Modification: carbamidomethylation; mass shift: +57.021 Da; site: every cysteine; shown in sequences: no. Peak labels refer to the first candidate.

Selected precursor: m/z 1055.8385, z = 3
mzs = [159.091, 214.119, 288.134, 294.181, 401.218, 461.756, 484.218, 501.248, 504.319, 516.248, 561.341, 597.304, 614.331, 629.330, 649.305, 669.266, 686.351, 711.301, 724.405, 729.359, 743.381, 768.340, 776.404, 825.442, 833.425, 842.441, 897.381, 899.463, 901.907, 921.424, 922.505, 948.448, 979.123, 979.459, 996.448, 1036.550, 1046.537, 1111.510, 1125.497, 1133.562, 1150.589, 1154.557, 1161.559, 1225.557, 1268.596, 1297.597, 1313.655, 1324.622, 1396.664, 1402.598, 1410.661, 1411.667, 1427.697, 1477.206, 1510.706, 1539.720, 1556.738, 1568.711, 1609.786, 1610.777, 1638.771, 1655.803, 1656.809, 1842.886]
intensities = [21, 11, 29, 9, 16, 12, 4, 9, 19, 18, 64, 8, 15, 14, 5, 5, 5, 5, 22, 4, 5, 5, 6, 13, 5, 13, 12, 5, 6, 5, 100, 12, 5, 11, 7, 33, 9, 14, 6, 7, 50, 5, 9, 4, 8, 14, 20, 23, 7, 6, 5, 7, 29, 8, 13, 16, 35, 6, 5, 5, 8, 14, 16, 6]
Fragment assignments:
- 159.091: imm. W
- 214.119: b2
- 288.134: internal-PW[Trp->Kynurenin]
- 294.181: y2
- 401.218: internal-PW[Trp->Kynurenin]I
- 461.756: y8^2
- 484.218: b4-NH3
- 501.248: b4
- 504.319: y4
- 516.248: internal-PW[Trp->Kynurenin]ID
- 561.341: y5
- 597.304: b5-NH3
- 614.331: b5
- 629.330: internal-PW[Trp->Kynurenin]IDL
- 686.351: internal-PW[Trp->Kynurenin]IDLG
- 724.405: y6
- 729.359: b6
- 842.441: b7
- 899.463: b8
- 922.505: y8
- 1036.550: y9
- 1046.537: b9
- 1133.562: y10-NH3
- 1150.589: y10
- 1161.559: b10
- 1313.655: y11
- 1324.622: b11
- 1410.661: y12-NH3
- 1411.667: y12-NH3+i
- 1427.697: y12
- 1510.706: b12
- 1539.720: y13-NH3
- 1556.738: y13
- 1609.786: b13
- 1610.777: b13+i
- 1638.771: y14-NH3
- 1655.803: y14
- 1656.809: y14+i
Proposed peptide: VNPW[Trp->Kynurenin]IDLGFDYWVENYNNPTYGPLFK
P(correct): 85%
Next best: something unlisted, 15%
PTMs: oxidation to kynurenine on W4; Formula: C152H205N33O42; Calculated mass: 3164.4920 Da; Precursor error: +0.5 ppm; Share of listed intensity explained: 79%; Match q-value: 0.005; From protein: Periplasmic oligopeptide-binding protein (oppA, A0A0D8FXN5); Residues: 342-367; Measured neutral mass: 3164.494 Da

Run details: Organism(s): Ferrimicrobium acidiphilum DSM 19497. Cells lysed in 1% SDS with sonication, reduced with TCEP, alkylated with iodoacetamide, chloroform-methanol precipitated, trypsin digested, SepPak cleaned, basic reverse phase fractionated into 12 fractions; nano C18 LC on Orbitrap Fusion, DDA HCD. Sample details: strain: DSM 19497; material: cells. Enzymatic digestion was performed using trypsin. Acquisition details: instrument Orbitrap Fusion, fragmentation HCD.